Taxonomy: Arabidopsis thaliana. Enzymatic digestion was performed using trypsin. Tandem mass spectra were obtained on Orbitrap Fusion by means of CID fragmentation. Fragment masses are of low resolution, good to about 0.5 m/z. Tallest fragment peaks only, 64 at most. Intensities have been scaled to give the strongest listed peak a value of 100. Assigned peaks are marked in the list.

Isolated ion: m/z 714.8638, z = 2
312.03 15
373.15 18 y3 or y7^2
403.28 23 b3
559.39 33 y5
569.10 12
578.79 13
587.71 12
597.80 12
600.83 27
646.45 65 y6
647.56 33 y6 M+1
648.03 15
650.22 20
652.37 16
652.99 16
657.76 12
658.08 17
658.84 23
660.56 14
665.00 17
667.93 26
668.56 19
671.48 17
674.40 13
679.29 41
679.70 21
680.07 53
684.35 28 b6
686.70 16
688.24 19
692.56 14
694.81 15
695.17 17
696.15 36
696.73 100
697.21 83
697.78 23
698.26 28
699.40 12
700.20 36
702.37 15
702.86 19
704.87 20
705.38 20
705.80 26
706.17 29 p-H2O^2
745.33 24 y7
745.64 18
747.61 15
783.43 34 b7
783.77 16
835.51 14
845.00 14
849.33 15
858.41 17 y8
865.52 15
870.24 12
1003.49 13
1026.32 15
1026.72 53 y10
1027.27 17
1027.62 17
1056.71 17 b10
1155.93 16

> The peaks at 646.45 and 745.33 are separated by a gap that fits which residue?
The gap comes to 98.88. The residue that fits is valine (V), residue mass 99.07.

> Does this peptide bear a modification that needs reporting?
Yes, specifically carbamidomethylation on C2.

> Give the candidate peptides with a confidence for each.
LC(cam)EPALVSGEPTR
Posterior probability: 99%
Other possibilities: n/a

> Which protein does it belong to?
Beta-galactosidase 1 (BGAL1, Q9SCW1), residues 348 to 360; it is shared, with other genes numbering 4.